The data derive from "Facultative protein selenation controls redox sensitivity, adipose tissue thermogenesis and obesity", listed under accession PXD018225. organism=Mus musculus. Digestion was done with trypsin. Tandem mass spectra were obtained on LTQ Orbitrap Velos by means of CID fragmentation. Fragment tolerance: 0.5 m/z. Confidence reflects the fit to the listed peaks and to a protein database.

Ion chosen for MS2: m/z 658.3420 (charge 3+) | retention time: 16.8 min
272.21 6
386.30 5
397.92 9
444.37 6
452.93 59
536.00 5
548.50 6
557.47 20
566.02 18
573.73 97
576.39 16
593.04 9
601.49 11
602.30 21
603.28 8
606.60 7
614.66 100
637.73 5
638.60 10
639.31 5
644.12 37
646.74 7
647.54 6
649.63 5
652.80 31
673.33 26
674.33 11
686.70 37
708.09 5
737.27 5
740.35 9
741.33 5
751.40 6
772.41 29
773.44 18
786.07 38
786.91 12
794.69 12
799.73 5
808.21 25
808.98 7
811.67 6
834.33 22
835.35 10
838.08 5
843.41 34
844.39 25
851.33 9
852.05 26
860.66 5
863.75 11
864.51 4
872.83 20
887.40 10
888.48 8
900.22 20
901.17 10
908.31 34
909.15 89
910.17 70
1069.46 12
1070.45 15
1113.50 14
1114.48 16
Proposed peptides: {"[+229.1629]-ENEAVAPEFTNRNPR": "99%"}
PTMs: a TMT 6/10/11-plex tag on the N-terminus | Monoisotopic mass: 1971.9965 Da | Error: +3.9 ppm | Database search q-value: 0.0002 | From protein: Large ribosomal subunit protein uL18m (Mrpl18, Q9CQL5) | Residues: 40-54 | Taxon: Mus musculus | Order not fixed by the main ion series: N2-E3, P7-E8, F9-R12
Fragment annotation:
* 272.21 = y2
* 386.30 = y3
* 452.93 = y7^2+
* 566.02 = y9^2+
* 601.49 = y10^2+
* 602.30 = b3
* 603.28 = b3 iso1
* 639.31 = y5-17
* 673.33 = b4
* 674.33 = b4 iso1
* 686.70 = y12^2+
* 740.35 = y6-17
* 741.33 = y6-17 iso1
* 772.41 = b5
* 773.44 = b5 iso1
* 794.69 = b12^2+
* 808.21 = y14^2+
* 843.41 = b6
* 851.33 = b13^2+
* 887.40 = y7-17
* 900.22 = b14^2+
* 1069.46 = b8
* 1113.50 = y9-17